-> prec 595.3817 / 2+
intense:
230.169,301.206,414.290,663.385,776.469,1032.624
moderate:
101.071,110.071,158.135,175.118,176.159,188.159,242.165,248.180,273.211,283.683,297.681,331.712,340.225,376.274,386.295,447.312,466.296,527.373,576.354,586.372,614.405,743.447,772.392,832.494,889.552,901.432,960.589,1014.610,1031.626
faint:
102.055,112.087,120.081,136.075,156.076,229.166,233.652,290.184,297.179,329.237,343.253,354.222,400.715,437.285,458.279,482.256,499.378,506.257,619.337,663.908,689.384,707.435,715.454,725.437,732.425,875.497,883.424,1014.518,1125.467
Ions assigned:
| m/z | ion |
|---|---|
| 102.055 | imm E |
| 230.169 | whole tag |
| 273.211 | a1 |
| 301.206 | b1 |
| 376.274 | y1 |
| 386.295 | a2 |
| 414.290 | b2 |
| 447.312 | y2 |
| 499.378 | a3 |
| 527.373 | b3 |
| 576.354 | y3 |
| 586.372 | parent-H2O 2+ |
| 614.405 | b4 |
| 663.385 | y4 |
| 715.454 | a5 |
| 725.437 | b5-H2O |
| 743.447 | b5 |
| 776.469 | y5 |
| 889.552 | y6 |
Assignment: [+229.1629]-AILSEAK[+229.1629]
Estimated confidence: 0.99
Elemental formula: C48[13C]8H98N10[15N]2O15
Theoretical neutral mass: 1188.7484 Da
Error: +0.4 ppm
Protein: SH3 domain-containing protein (NEMVEDRAFT_v1g142481, A7T203)
Location: 101-107
Organism: Nematostella vectensis
Residues whose order the peaks leave open: none

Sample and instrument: The material is from Nematostella vectensis. Sample conditions: material: decellularized mesoglea (extracellular matrix). Protein cleavage by trypsin. Analysis was carried out on Q Exactive.